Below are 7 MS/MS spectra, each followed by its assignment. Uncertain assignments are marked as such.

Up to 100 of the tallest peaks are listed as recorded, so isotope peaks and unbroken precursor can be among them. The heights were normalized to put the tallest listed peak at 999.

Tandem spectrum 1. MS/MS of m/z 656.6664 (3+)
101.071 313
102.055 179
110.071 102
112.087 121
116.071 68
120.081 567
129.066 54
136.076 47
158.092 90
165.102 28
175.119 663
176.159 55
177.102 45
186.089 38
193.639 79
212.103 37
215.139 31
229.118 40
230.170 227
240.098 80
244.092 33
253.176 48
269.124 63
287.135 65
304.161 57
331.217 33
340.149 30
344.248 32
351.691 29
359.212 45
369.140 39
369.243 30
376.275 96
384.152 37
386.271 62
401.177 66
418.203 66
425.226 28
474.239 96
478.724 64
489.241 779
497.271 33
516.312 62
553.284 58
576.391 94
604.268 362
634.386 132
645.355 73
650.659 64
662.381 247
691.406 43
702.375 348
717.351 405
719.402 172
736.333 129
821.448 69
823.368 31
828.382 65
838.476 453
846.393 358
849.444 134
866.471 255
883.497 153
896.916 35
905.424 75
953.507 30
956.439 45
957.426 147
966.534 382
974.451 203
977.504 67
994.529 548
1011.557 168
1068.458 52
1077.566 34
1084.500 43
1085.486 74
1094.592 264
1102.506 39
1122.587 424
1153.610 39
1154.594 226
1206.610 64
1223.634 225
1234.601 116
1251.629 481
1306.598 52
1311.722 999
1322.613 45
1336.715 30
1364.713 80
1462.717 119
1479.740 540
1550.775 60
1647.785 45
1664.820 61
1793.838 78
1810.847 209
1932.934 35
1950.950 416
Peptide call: (tmt)-RFEGFQQELDANER
Certainty: firm
Next best: n/a
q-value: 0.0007 | Protein: Spectrin beta chain (NEMVEDRAFT_v1g165235, A7S1C0) | Species: Nematostella vectensis | Observed mass: 1966.977 Da
Annotated peaks:
| m/z | ion |
|---|---|
| 101.071 | imm Q |
| 102.055 | imm E |
| 112.087 | imm R-NH3 |
| 120.081 | imm F |
| 158.092 | y1-NH3 |
| 175.119 | y1 |
| 186.089 | int. AN |
| 193.639 | b1²⁺ |
| 229.118 | int. LD |
| 230.170 | cleaved tag |
| 244.092 | int. NE |
| 287.135 | y2-NH3 |
| 304.161 | y2 |
| 351.691 | b4-NH3²⁺ |
| 386.271 | b1 |
| 401.177 | y3-NH3 |
| 418.203 | y3 |
| 425.226 | b5-NH3²⁺ |
| 478.724 | y8-H2O²⁺ |
| 489.241 | y4 |
| 516.312 | b2-NH3 |
| 553.284 | b7-NH3²⁺ |
| 604.268 | y5 |
| 634.386 | a3 |
| 645.355 | b3-NH3 |
| 650.659 | precursor-H2O³⁺ |
| 662.381 | b3 |
| 691.406 | a4 |
| 702.375 | b4-NH3 |
| 717.351 | y6 |
| 719.402 | b4 |
| 828.382 | y7-H2O |
| 838.476 | a5 |
| 846.393 | y7 |
| 849.444 | b5-NH3 |
| 866.471 | b5 |
| 956.439 | y8-H2O |
| 957.426 | y8-NH3 |
| 966.534 | a6 |
| 974.451 | y8 |
| 977.504 | b6-NH3 |
| 994.529 | b6 |
| 1084.500 | y9-H2O |
| 1085.486 | y9-NH3 |
| 1094.592 | a7 |
| 1102.506 | y9 |
| 1122.587 | b7 |
| 1223.634 | a8 |
| 1234.601 | b8-NH3 |
| 1251.629 | b8 |
| 1306.598 | y11 |
| 1336.715 | a9 |
| 1364.713 | b9 |
| 1462.717 | b10-NH3 |
| 1479.740 | b10 |
| 1550.775 | b11 |
| 1647.785 | b12-NH3 |
| 1664.820 | b12 |

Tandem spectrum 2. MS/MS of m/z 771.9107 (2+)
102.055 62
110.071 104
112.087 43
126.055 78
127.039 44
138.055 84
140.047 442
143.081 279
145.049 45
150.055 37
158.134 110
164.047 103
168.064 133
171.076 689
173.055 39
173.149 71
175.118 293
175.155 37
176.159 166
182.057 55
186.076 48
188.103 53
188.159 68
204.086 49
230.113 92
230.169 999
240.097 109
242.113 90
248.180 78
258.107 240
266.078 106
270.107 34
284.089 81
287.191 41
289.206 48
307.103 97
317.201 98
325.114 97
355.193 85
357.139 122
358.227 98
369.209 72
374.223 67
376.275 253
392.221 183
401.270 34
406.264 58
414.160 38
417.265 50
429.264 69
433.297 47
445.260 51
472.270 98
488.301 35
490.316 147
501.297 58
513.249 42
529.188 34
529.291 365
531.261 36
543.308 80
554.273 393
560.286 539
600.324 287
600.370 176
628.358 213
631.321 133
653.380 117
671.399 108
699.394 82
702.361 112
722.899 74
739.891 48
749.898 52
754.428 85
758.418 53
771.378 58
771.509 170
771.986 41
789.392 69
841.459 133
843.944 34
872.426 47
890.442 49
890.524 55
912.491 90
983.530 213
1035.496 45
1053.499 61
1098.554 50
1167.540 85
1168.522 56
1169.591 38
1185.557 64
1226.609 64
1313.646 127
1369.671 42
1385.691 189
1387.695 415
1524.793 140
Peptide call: (tmt)-SGADAASTYNK(tmt)
Certainty: firm
Next best: n/a
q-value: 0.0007 | Protein: WSC domain-containing protein (NEMVEDRAFT_v1g217904, A7SV14) | Species: Nematostella vectensis | Observed mass: 1541.807 Da
Annotated peaks:
| m/z | ion |
|---|---|
| 230.113 | int. AAS |
| 230.169 | cleaved tag |
| 258.107 | int. ADA |
| 289.206 | a1 |
| 317.201 | b1 |
| 374.223 | b2 |
| 376.275 | y1 |
| 417.265 | a3 |
| 445.260 | b3 |
| 490.316 | y2 |
| 560.286 | b4 |
| 631.321 | b5 |
| 653.380 | y3 |
| 702.361 | b6 |
| 754.428 | y4 |
| 789.392 | b7 |
| 841.459 | y5 |
| 872.426 | b8-H2O |
| 890.442 | b8 |
| 912.491 | y6 |
| 983.530 | y7 |
| 1035.496 | b9-H2O |
| 1053.499 | b9 |
| 1098.554 | y8 |
| 1167.540 | b10 |
| 1169.591 | y9 |
| 1226.609 | y10 |

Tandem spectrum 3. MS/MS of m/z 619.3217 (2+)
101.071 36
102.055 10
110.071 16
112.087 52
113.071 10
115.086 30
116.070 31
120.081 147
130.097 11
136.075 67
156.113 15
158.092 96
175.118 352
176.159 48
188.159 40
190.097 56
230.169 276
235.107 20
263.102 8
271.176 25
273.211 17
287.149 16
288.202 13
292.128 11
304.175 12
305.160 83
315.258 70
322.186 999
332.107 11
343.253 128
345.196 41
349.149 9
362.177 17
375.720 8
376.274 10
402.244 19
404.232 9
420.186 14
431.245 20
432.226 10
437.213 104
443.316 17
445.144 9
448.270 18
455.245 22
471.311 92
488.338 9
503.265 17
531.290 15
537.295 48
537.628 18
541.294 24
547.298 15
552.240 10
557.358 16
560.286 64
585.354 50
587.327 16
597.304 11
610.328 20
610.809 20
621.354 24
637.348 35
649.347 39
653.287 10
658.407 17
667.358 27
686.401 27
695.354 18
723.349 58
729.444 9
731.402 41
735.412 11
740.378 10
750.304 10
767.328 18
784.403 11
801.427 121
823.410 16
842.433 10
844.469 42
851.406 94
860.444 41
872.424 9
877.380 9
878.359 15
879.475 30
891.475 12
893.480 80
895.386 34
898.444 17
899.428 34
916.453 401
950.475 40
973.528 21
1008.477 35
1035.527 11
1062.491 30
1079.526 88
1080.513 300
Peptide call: (tmt)-LQNTDDFR
Certainty: firm
Next best: n/a
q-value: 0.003 | Protein: Uncharacterized protein (NEMVEDRAFT_v1g224395, A7TA59) | Species: Nematostella vectensis | Observed mass: 1236.629 Da
Annotated peaks:
| m/z | ion |
|---|---|
| 101.071 | imm Q |
| 112.087 | imm R-NH3 |
| 120.081 | imm F |
| 158.092 | y1-NH3 |
| 175.118 | y1 |
| 230.169 | cleaved tag |
| 235.107 | int. DF-CO |
| 263.102 | int. DF |
| 304.175 | y2-H2O |
| 305.160 | y2-NH3 |
| 315.258 | a1 |
| 322.186 | y2 |
| 332.107 | int. TDD |
| 343.253 | b1 |
| 420.186 | y3-NH3 |
| 437.213 | y3 |
| 443.316 | a2 |
| 471.311 | b2 |
| 552.240 | y4 |
| 557.358 | a3 |
| 585.354 | b3 |
| 610.809 | precursor-NH3²⁺ |
| 653.287 | y5 |
| 658.407 | a4 |
| 686.401 | b4 |
| 750.304 | y6-NH3 |
| 767.328 | y6 |
| 784.403 | b5-NH3 |
| 801.427 | b5 |
| 877.380 | y7-H2O |
| 878.359 | y7-NH3 |
| 895.386 | y7 |
| 898.444 | b6-H2O |
| 899.428 | b6-NH3 |
| 916.453 | b6 |

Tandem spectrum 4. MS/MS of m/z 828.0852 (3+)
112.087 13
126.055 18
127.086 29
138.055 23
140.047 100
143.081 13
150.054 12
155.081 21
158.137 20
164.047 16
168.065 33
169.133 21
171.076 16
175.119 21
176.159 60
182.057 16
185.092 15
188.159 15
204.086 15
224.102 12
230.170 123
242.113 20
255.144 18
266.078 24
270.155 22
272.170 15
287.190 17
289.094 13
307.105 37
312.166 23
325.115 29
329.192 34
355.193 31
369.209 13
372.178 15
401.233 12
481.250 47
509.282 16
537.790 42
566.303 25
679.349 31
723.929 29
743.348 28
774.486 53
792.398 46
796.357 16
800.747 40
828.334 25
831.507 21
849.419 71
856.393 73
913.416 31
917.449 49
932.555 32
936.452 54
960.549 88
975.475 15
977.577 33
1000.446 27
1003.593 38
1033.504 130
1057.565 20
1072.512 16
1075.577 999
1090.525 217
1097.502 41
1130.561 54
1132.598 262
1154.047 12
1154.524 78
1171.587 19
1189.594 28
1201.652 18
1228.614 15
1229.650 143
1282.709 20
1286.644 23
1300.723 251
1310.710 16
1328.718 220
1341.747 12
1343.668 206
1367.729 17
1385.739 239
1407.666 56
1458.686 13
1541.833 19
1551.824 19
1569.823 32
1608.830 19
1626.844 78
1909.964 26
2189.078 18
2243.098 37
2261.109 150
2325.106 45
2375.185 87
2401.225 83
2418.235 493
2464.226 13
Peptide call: unknown
Observed mass: 2481.234 Da

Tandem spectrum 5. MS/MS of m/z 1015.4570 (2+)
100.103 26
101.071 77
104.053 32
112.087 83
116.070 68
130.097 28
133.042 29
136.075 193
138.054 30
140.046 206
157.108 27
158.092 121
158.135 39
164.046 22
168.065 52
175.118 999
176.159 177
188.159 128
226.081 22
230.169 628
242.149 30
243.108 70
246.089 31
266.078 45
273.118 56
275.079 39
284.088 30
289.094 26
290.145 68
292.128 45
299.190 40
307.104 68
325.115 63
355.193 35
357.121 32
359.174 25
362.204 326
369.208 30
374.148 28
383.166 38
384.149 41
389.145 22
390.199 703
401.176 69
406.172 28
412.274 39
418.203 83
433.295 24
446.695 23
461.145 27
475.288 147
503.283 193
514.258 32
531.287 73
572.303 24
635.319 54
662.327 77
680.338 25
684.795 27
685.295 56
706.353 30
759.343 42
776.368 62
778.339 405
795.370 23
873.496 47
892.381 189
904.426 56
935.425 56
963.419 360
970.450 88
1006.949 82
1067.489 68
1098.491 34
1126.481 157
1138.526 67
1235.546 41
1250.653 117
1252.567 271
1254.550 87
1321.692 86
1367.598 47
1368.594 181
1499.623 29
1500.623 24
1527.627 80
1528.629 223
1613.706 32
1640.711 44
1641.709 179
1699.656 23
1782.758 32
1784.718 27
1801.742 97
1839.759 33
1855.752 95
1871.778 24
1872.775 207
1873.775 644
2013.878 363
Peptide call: (tmt)-C(cam)IC(cam)DNAYQNMLQDR
Certainty: firm
Next best: n/a
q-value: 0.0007 | Observed mass: 2028.899 Da
Annotated peaks:
| m/z | ion |
|---|---|
| 101.071 | imm Q |
| 104.053 | imm M |
| 112.087 | imm R-NH3 |
| 133.042 | imm C(cam) |
| 136.075 | imm Y |
| 157.108 | y1-H2O |
| 158.092 | y1-NH3 |
| 175.118 | y1 |
| 230.169 | cleaved tag |
| 242.149 | int. LQ |
| 243.108 | int. QN |
| 246.089 | int. NM |
| 273.118 | y2-NH3 |
| 290.145 | y2 |
| 292.128 | int. YQ |
| 359.174 | int. NML |
| 362.204 | a1 |
| 374.148 | int. QNM |
| 389.145 | int. IC(cam)D |
| 390.199 | b1 |
| 401.176 | y3-NH3 |
| 406.172 | int. YQN |
| 418.203 | y3 |
| 461.145 | int. C(cam)DNA |
| 475.288 | a2 |
| 503.283 | b2 |
| 514.258 | y4-NH3 |
| 531.287 | y4 |
| 635.319 | a3 |
| 662.327 | y5 |
| 759.343 | y6-NH3 |
| 776.368 | y6 |
| 778.339 | b4 |
| 892.381 | b5 |
| 904.426 | y7 |
| 935.425 | a6 |
| 963.419 | b6 |
| 1006.949 | precursor-NH3²⁺ |
| 1067.489 | y8 |
| 1098.491 | a7 |
| 1126.481 | b7 |
| 1138.526 | y9 |
| 1235.546 | y10-NH3 |
| 1252.567 | y10 |
| 1254.550 | b8 |
| 1367.598 | y11 |
| 1368.594 | b9 |
| 1499.623 | b10 |
| 1500.623 | b10 13C |
| 1527.627 | y12 |
| 1640.711 | y13 |

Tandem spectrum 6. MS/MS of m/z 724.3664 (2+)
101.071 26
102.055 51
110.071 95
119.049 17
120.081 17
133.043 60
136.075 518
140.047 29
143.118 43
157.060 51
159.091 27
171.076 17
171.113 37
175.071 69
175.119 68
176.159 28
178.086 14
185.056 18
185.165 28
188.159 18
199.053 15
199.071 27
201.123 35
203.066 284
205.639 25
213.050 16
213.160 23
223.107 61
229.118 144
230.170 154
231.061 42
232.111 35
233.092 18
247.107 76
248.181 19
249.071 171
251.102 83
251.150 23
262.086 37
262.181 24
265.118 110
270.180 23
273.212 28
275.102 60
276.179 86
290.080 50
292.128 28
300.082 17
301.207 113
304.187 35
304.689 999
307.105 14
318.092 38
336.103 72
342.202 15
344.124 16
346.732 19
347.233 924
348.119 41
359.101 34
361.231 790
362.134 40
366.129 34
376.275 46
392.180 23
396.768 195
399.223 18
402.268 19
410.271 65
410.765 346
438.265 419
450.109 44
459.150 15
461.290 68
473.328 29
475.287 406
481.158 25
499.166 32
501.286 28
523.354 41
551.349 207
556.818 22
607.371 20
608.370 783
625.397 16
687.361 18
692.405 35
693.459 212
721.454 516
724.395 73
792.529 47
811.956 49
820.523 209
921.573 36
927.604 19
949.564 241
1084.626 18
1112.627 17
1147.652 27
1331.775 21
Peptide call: (tmt)-AHLGIVEYSDD
Certainty: firm
Next best: n/a
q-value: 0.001 | Protein: Uncharacterized protein (NEMVEDRAFT_v1g207976, A7S7G8) | Species: Nematostella vectensis | Observed mass: 1446.718 Da
Annotated peaks:
| m/z | ion |
|---|---|
| 102.055 | imm E |
| 110.071 | imm H |
| 136.075 | imm Y |
| 143.118 | int. LG-CO |
| 171.113 | int. LG |
| 175.071 | int. SD-CO |
| 185.056 | int. SD-H2O |
| 185.165 | int. IV-CO |
| 201.123 | int. VE-CO |
| 203.066 | int. SD |
| 213.160 | int. IV |
| 223.107 | int. YS-CO |
| 229.118 | int. VE |
| 230.170 | cleaved tag |
| 231.061 | y2-H2O |
| 233.092 | int. YS-H2O |
| 249.071 | y2 |
| 251.102 | int. YS |
| 251.150 | int. HL |
| 270.180 | int. GIV |
| 273.212 | a1 |
| 301.207 | b1 |
| 318.092 | y3-H2O |
| 336.103 | y3 |
| 342.202 | int. IVE |
| 348.119 | int. YSD-H2O |
| 361.231 | b5²⁺ |
| 366.129 | int. YSD |
| 392.180 | int. VEY |
| 399.223 | int. GIVE |
| 410.271 | a2 |
| 410.765 | b6²⁺ |
| 438.265 | b2 |
| 475.287 | b7²⁺ |
| 481.158 | y4-H2O |
| 499.166 | y4 |
| 523.354 | a3 |
| 551.349 | b3 |
| 556.818 | b8²⁺ |
| 608.370 | b4 |
| 693.459 | a5 |
| 721.454 | b5 |
| 792.529 | a6 |
| 820.523 | b6 |
| 921.573 | a7 |
| 949.564 | b7 |
| 1084.626 | a8 |
| 1112.627 | b8 |

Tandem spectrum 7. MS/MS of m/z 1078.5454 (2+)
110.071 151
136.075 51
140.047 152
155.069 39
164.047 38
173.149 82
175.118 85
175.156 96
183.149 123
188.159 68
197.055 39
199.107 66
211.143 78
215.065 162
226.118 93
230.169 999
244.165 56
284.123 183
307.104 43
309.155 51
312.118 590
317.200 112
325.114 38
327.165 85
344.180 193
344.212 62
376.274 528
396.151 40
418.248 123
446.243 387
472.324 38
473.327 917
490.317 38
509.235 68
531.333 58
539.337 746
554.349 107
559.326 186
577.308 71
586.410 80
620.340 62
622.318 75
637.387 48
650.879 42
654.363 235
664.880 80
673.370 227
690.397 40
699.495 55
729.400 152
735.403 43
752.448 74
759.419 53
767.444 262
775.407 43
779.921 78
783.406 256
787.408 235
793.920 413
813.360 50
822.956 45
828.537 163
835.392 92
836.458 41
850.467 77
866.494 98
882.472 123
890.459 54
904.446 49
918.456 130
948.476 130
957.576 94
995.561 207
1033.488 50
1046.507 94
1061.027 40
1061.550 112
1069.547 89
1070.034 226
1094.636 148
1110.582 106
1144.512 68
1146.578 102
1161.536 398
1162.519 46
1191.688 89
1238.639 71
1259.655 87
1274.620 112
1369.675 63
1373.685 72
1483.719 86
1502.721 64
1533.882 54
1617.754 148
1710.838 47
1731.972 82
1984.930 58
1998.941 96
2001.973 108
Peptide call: (tmt)-SELNNMQDLVEDYK(tmt)
Certainty: firm
Next best: n/a
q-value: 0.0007 | Protein: Keratin, type II cytoskeletal 2 epidermal (KRT2, P35908) | Species: Homo sapiens | Observed mass: 2155.076 Da
Annotated peaks:
| m/z | ion |
|---|---|
| 136.075 | imm Y |
| 230.169 | cleaved tag |
| 317.200 | b1 |
| 376.274 | y1 |
| 418.248 | a2 |
| 446.243 | b2 |
| 531.333 | a3 |
| 539.337 | y2 |
| 559.326 | b3 |
| 654.363 | y3 |
| 673.370 | b4 |
| 759.419 | a5 |
| 783.406 | y4 |
| 787.408 | b5 |
| 882.472 | y5 |
| 890.459 | a6 |
| 918.456 | b6 |
| 995.561 | y6 |
| 1046.507 | b7 |
| 1069.547 | precursor-H2O²⁺ |
| 1070.034 | precursor-NH3²⁺ |
| 1110.582 | y7 |
| 1144.512 | b8-NH3 |
| 1161.536 | b8 |
| 1238.639 | y8 |
| 1274.620 | b9 |
| 1369.675 | y9 |
| 1373.685 | b10 |
| 1483.719 | y10 |
| 1502.721 | b11 |
| 1617.754 | b12 |
| 1710.838 | y12 |

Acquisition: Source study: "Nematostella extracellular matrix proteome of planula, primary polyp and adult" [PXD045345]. Sample organism: Nematostella vectensis. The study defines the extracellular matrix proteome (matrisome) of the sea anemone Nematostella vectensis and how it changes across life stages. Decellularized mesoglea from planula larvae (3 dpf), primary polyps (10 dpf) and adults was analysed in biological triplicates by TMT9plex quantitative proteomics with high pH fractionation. Digest: trypsin. Acquisition instrument: Q Exactive.